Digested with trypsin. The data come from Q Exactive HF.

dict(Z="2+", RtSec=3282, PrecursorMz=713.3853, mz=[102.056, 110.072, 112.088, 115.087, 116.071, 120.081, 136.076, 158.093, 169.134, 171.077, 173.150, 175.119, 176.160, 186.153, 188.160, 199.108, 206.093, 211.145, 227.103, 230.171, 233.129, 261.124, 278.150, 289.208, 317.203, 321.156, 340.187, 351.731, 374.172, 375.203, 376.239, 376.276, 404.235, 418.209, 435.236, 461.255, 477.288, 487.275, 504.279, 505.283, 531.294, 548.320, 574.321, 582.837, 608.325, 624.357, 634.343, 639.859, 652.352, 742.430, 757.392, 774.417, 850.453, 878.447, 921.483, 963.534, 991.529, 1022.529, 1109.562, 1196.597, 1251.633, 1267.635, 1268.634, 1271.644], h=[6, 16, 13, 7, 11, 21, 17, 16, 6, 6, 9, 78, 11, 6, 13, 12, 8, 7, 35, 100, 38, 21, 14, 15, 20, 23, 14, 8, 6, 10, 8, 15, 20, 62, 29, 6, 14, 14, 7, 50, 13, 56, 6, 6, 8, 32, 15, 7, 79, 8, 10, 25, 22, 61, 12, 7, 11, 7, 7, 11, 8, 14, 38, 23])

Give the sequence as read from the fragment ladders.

The precursor, m/z 713.3853 with charge state 2+, has neutral mass 1424.756 Da.

y ions, from the C-terminus, starting at water plus a proton (19.018):
y1 175.119: +156.101 = R
y3 435.236: +260.117 = a gap (could be L/I + M(+15.99), or P + Y, in either order)
y4 548.320: +113.084 = L/I
y6 774.417: +226.097 = a gap (could be E + P, in either order)
y7 921.483: +147.066 = F
y8 1022.529: +101.046 = T
y9 1109.562: +87.033 = S
MH+ exceeds the last y ion by 316.20, corresponding to S with the terminal +229.16

The b series is read from the N-terminus and starts from a proton (1.007):
b1 317.203: +316.196 = S with the terminal +229.16
b2 404.235: +87.032 = S
b3 505.283: +101.048 = T
b4 652.352: +147.069 = F
b6 878.447: +226.095 = a gap (could be E + P, in either order)
b7 991.529: +113.082 = L/I
Gap from the last b ion to MH+ - H2O: 416.22 = a gap (residues unknown)

Sequence with mass gaps: (+229.16)-SSTF[226.095 Da]L[260.117 Da]R. Each L may be isoleucine.

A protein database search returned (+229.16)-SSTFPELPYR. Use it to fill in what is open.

226.095 = PE (calculated 226.095)
260.117 = PY (calculated 260.116)
Whole peptide: calculated 1424.750 Da, measured 1424.756.

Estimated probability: 0.99
Matched peaks:
immonium E: 102.056
immonium R-NH3: 112.088
immonium F: 120.081
immonium Y: 136.076
y1-NH3+: 158.093
y1+: 175.119
int. PE-CO: 199.108
int. LP: 211.145
int. PE: 227.103
intact tag: 230.171
int. PY-CO: 233.129
int. PY: 261.124
a1+: 289.208
b1+: 317.203
y2-NH3+: 321.156
int. PEL: 340.187
int. FPE: 374.172
a2+: 376.239
b2+: 404.235
y3-NH3+: 418.209
y3+: 435.236
a3+: 477.288
b3-H2O+: 487.275
b3+: 505.283
y4-NH3+: 531.294
y4+: 548.320
a4+: 624.357
b4-H2O+: 634.343
b4+: 652.352
y6-NH3+: 757.392
y6+: 774.417
a6+: 850.453
b6+: 878.447
y7+: 921.483
a7+: 963.534
b7+: 991.529
y8+: 1022.529
y9+: 1109.562